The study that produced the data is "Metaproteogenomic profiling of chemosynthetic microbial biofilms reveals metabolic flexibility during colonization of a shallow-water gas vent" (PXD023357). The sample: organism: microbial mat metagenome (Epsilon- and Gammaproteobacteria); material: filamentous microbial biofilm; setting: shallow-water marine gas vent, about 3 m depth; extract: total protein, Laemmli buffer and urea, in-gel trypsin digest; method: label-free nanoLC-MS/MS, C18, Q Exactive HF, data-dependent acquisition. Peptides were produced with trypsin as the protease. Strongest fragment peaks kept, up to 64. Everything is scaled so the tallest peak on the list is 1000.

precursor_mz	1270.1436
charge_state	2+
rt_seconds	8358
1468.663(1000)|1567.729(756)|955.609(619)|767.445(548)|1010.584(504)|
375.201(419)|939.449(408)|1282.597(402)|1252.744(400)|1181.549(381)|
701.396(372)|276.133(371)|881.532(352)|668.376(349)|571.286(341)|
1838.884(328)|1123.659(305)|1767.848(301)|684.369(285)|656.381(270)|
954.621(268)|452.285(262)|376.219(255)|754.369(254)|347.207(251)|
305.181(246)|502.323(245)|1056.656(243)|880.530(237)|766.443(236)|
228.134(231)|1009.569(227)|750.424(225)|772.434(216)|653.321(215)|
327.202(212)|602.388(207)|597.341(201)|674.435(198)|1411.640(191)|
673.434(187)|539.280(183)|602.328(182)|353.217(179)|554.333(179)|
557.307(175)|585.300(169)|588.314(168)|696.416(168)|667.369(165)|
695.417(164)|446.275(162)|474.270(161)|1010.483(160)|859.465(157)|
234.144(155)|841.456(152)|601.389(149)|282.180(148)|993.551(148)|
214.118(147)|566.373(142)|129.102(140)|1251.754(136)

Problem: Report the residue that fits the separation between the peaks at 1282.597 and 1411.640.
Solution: The gap equals 129.043 and corresponds to glutamate (E), which has a residue mass of 129.043.

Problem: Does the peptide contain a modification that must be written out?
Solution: None.

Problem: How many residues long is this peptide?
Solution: The peptide has 26 residues.

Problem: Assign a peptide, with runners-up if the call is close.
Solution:
1. FGAVVNIASIVGETGNAGQTNYAASK (prob. 99%)

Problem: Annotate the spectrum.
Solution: y1-H2O 129.102; int(VN) 214.118; int(NI) 228.134; y2 234.144; b3 276.133; y3 305.181; int(VNI) 327.202; a4 347.207; b4 375.201; y4 376.219; a5 446.275; b5 474.270; y5 539.280; b6-NH3 571.286; b6 588.314; y6 653.321; b7-NH3 684.369; b7 701.396; y7 754.369; b8 772.434; b9-H2O 841.456; b9 859.465; y9 939.449; y10 1010.483; y12 1181.549; y13 1282.597; y14 1411.640; y15 1468.663; y16 1567.729; y18 1767.848; y19 1838.884

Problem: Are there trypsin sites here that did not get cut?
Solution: No missed cleavages.

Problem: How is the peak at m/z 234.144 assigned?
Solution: m/z 234.144 represents y2, namely the last 2 residues (SK), charge 1+.

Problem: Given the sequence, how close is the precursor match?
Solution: Taking 1270.1430 as the calculated m/z, the error equals +0.5 ppm.